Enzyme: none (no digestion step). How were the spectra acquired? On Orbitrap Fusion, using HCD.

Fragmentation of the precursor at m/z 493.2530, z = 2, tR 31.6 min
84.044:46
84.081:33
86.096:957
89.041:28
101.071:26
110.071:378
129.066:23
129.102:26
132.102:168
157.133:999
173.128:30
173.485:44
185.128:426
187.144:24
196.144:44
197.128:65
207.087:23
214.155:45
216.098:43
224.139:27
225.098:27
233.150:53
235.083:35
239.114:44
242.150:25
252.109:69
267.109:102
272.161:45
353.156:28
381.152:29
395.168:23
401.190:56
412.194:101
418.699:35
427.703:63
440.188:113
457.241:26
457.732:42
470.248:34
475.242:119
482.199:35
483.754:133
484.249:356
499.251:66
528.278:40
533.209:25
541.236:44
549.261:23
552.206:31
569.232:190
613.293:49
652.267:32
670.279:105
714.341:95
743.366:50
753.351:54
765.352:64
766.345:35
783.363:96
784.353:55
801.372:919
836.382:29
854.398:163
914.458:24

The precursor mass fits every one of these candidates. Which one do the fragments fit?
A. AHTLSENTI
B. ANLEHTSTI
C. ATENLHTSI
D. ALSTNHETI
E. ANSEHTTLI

Answer D: ALSTNHETI.

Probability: 99%
Assigned peaks:
* 132.10 = y1
* 233.15 = y2
* 499.25 = y4
* 613.29 = y5
* 714.34 = y6
* 801.37 = y7
* 401.19 = y7²⁺
* 914.46 = y8
* 457.73 = y8²⁺
* 185.13 = b2
* 272.16 = b3
* 753.35 = b7
* 854.40 = b8
* 427.70 = b8²⁺
* 783.36 = y7-H2O
* 784.35 = y7-NH3
* 836.38 = b8-H2O
* 418.70 = b8-H2O²⁺
* 157.13 = a2
* 484.25 = parent-H2O²⁺
* 216.10 = internal TN
* 239.11 = internal HE-CO
* 252.11 = internal NH
* 267.11 = internal HE
* 353.16 = internal TNH
* 381.15 = internal NHE
* 440.19 = internal STNH
* 482.20 = internal TNHE
* 84.04 = imm. E-H2O
* 86.10 = imm. L/I
* 110.07 = imm. H